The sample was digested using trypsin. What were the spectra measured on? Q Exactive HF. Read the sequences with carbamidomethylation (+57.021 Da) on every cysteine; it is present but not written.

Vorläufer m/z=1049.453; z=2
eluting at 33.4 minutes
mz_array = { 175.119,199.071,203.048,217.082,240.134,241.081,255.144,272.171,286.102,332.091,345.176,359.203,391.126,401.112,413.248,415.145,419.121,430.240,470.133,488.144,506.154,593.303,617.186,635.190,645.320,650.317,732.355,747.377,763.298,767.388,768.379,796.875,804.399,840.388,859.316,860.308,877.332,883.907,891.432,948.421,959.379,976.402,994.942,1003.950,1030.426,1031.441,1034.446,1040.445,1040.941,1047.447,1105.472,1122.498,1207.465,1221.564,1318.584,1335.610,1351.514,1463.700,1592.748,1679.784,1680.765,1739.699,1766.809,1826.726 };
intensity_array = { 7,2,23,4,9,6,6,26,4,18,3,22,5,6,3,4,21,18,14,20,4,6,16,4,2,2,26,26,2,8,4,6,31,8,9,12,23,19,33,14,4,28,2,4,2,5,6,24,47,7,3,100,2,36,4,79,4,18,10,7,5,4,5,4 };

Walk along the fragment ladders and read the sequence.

The precursor has m/z 1049.453 and charge 2+, which gives a neutral mass of 2096.891 Da.

The y ladder begins at 19.018 (water plus a proton) and is read from the C-terminus:
y1 175.119: +156.101 = R
y2 272.171: +97.052 = P
y3 359.203: +87.032 = S
y4 430.240: +71.037 = A
y5 593.303: +163.063 = Y
y6 650.317: +57.014 = G
y7 747.377: +97.060 = P
y8 804.399: +57.022 = G
y9 891.432: +87.033 = S
y11 1122.498: +231.066 = a gap (could be A + C(+57.02), in either order)
y12 1221.564: +99.066 = V
y13 1335.610: +114.046 = N
y14 1463.700: +128.090 = K
y15 1592.748: +129.048 = E
y16 1679.784: +87.036 = S
y17 1766.809: +87.025 = S
Going from the last y ion to the whole peptide (MH+): 331.09 = a gap, left open

b ions in order from the N-terminus, measured from a proton (1.007):
b? 203.048: +202.041 = a gap (could be D + S, in either order)
b? 332.091: +129.043 = E
b? 419.121: +87.030 = S
b? 506.154: +87.033 = S
b? 635.190: +129.036 = E
b? 763.298: +128.108 = K
b? 877.332: +114.034 = N
b? 976.402: +99.070 = V
b? 1047.447: +71.045 = A
b? 1207.465: +160.018 = C(+57.02)
b? 1351.514: +144.049 = a gap (could be G + S, in either order)
b? 1739.699: +388.185 = a gap, left open
b? 1826.726: +87.027 = S
What remains between the final b ion and the whole peptide (MH+, less water)? 253.16 = a gap (could be P + R, in either order)

Result: (202.041 Da)ESSEKNVACSGPGYASPR, incomplete where a mass is shown.

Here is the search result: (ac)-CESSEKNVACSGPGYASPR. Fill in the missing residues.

(ac)-C(cam) weighs 202.041, for the gap of 202.041.
The whole peptide comes to 2096.889 Da, against 2096.891 measured.

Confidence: firm
Ions assigned:
175.12: y1+
199.07: internal-ES-H2O
203.05: b1+
217.08: internal-ES
255.14: y2-NH3+
272.17: y2+
332.09: b2+
345.18: internal-SEK
359.20: y3+
391.13: a3+
401.11: b3-H2O+
413.25: internal-KNVA
419.12: b3+
430.24: y4+
488.14: b4-H2O+
506.15: b4+
593.30: y5+
617.19: b5-H2O+
635.19: b5+
650.32: y6+
732.36: y14++
747.38: y7+
763.30: b6+
796.88: y15++
804.40: y8+
840.39: y16++
859.32: b7-H2O+
860.31: b7-NH3+
877.33: b7+
883.91: y17++
891.43: y9+
948.42: y18++
959.38: b8-NH3+
976.40: b8+
1040.45: parent-H2O++
1040.94: parent-NH3++
1047.45: b9+
1105.47: y11-NH3+
1122.50: y11+
1207.47: b10+
1221.56: y12+
1318.58: y13-NH3+
1335.61: y13+
1351.51: b12+
1463.70: y14+
1592.75: y15+
1679.78: y16+
1739.70: b16+
1766.81: y17+
1826.73: b17+